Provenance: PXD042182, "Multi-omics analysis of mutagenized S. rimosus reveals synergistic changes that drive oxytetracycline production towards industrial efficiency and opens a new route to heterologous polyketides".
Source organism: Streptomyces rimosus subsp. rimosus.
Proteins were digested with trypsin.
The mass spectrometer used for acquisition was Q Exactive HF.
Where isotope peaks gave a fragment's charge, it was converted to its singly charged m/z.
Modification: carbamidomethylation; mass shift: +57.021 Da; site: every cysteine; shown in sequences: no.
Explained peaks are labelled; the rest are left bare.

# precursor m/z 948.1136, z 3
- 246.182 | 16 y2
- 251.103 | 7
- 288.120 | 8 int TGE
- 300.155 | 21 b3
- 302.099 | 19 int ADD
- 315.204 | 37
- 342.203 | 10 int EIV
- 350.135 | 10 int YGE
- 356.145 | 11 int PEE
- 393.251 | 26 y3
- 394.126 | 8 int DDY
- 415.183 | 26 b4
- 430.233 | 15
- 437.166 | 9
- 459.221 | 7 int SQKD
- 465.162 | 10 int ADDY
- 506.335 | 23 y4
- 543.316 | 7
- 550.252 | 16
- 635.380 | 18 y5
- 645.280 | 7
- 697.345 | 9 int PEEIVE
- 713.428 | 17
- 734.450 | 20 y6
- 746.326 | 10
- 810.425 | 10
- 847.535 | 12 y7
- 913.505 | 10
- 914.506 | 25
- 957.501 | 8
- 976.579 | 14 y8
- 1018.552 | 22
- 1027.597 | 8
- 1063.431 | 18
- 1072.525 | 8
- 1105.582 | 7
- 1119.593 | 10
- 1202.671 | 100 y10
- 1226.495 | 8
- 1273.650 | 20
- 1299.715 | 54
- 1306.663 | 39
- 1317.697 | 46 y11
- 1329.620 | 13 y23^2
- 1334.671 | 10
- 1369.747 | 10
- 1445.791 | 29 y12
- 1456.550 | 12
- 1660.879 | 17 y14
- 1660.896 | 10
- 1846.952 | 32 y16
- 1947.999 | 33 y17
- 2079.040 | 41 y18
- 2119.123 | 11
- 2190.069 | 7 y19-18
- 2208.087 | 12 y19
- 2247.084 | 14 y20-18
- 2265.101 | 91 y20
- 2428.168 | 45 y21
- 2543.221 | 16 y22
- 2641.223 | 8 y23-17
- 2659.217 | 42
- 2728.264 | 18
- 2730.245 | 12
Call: LADDYGEMTGESQKDPEEIVELFVK
Confidence in the match: very strong, 99%
PTMs: none
Calculated mass: 2841.3266 Da
Matched intensity: 61%
Cleavages seen: 19 of 24
Observed mass: 2841.319 Da
Stretches of unproven order: L1-A2, G10-E11, S12-Q13, P16-E17, V24-K25